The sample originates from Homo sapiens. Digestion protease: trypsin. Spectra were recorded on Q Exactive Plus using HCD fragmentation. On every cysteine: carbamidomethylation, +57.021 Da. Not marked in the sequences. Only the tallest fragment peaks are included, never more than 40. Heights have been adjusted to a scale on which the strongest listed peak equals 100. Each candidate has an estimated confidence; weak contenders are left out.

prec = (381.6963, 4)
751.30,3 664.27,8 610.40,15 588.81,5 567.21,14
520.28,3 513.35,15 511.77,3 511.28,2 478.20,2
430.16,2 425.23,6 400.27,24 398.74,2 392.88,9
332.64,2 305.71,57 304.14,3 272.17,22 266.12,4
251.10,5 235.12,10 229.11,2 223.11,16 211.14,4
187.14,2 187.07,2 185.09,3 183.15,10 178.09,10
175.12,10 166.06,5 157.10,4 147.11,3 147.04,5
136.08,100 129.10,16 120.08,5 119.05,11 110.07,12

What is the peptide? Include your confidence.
{"YSPHQDADPLKPR": "very high, 99%"}

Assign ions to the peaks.
y(1) 175.12
y(2) 272.17
y(3) 400.27
y(4) 513.35
y(5) 610.40
y(5)²⁺ 305.71
y(7)²⁺ 398.74
y(9)²⁺ 520.28
y(10)²⁺ 588.81
y(10)³⁺ 392.88
y(11)³⁺ 425.23
b(2) 251.10
y(9)-H2O²⁺ 511.28
y(9)-NH3²⁺ 511.77
a(2) 223.11
internal-SP-CO 157.10
internal-PL-CO 183.15
internal-SP 185.09
internal-DA 187.07
internal-PL 211.14
internal-PH 235.12
internal-HQ 266.12
internal-QDAD 430.16
internal-PHQD 478.20
internal-PHQDAD 664.27
imm(H) 110.07
imm(Y) 136.08

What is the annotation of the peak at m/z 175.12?
The annotation at m/z 175.12 is y(1), which stands for the last residue (R), charge 1+.

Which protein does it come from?
Cell migration-inducing and hyaluronan-binding protein (CEMIP, Q8WUJ3), residues 764 to 776.